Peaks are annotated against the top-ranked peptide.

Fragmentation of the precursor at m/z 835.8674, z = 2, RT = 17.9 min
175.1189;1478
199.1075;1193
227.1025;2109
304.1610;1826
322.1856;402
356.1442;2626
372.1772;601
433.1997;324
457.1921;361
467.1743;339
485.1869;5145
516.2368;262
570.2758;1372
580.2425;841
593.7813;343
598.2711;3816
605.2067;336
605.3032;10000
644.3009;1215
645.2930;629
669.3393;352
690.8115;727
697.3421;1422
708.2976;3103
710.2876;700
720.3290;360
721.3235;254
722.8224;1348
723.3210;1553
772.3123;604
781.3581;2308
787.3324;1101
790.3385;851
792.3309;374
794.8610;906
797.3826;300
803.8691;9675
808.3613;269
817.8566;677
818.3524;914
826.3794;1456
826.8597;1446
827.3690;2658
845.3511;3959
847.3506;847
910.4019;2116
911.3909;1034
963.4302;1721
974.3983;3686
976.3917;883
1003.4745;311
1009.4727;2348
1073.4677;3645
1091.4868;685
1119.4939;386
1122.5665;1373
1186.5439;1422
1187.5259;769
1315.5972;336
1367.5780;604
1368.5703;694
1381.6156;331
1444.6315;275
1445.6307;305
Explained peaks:
175.1189,y1
199.1075,a2
227.1025,b2
304.1610,y2
356.1442,b3
372.1772,int(EEI)
433.1997,y3
457.1921,a4
467.1743,b4-H2O
485.1869,b4
516.2368,y4-CH4SO
570.2758,a5
580.2425,y4
593.7813,y10++
598.2711,b5
644.3009,y6-CH4SO
697.3421,b6
708.2976,y6
722.8224,y12++
723.3210,y12++ M+1
781.3581,y7-CH4SO
787.3324,y13++
803.8691,prec-CH4SO++
808.3613,b7-H2O
826.3794,b7
826.8597,prec-H2O++
827.3690,prec-NH3++
845.3511,y7
910.4019,y8-CH4SO
963.4302,b8
974.3983,y8
1009.4727,y9-CH4SO
1073.4677,y9
1091.4868,b10
1186.5439,y10
1315.5972,y11
1367.5780,b12
1368.5703,b12 M+1
1444.6315,y12
1445.6307,y12 M+1
ID: PEEEIVEHGAM(ox)EER
How sure: very strong
Other contenders: none
PTMs: oxidation on M11
Chemical formula: C68H107N19O28S
Theoretical neutral mass: 1669.7254 Da
Precursor error: -3.1 ppm
Share of listed intensity explained: 75%
Taxon: Homo sapiens
Order not shown by the fragments: G9-A10

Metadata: Origin (species): Homo sapiens. Recorded for this sample: run type: fraction series; strain: Jurkat; material: cell lysate; extract: ubiquitinated peptides (COFRADIC enrichment); method: Q Exactive. Fragmentation used: HCD.